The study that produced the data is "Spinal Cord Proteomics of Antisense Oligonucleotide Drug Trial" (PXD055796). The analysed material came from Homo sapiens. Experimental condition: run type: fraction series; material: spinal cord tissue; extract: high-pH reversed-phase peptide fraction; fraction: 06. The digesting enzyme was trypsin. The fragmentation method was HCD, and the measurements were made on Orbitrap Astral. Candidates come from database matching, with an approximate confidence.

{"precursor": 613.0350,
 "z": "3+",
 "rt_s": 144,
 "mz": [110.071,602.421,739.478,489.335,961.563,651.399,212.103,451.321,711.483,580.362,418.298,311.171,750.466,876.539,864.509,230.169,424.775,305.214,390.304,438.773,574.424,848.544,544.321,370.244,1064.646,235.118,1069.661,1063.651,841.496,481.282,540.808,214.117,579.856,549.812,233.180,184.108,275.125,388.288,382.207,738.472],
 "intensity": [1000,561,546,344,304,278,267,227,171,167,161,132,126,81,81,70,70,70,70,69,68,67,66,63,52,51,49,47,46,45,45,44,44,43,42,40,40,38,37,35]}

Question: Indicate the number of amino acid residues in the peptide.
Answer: 11 residues.

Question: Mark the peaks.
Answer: 451.321 = y1; 580.362 = y2; 651.399 = y3; 750.466 = y4; 864.509 = y5; 961.563 = y6; 481.282 = y6²⁺; 549.812 = y7²⁺; 418.298 = b1; 489.335 = b2; 602.421 = b3; 739.478 = b4; 370.244 = b4²⁺; 876.539 = b5; 438.773 = b5²⁺; 544.321 = b7²⁺; 540.808 = y7-H2O²⁺; 390.304 = a1; 574.424 = a3; 711.483 = a4; 848.544 = a5; 184.108 = int PN-CO; 212.103 = int PN; 214.117 = int NV; 235.118 = int HP; 275.125 = int HH; 311.171 = int PNV; 382.207 = int PNVA; 110.071 = imm H; 305.214 = intact tag

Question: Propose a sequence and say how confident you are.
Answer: [+304.2071]-IAIHHPNVAEK[+304.2071]
Confidence: 99%
Could also be: none

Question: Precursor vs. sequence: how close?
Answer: Calculated m/z: 613.0362; error: -1.9 ppm.

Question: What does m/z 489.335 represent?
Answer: m/z 489.335 represents b2, namely the first 2 residues (IA), charge 1+.

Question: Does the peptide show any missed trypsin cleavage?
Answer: No missed sites.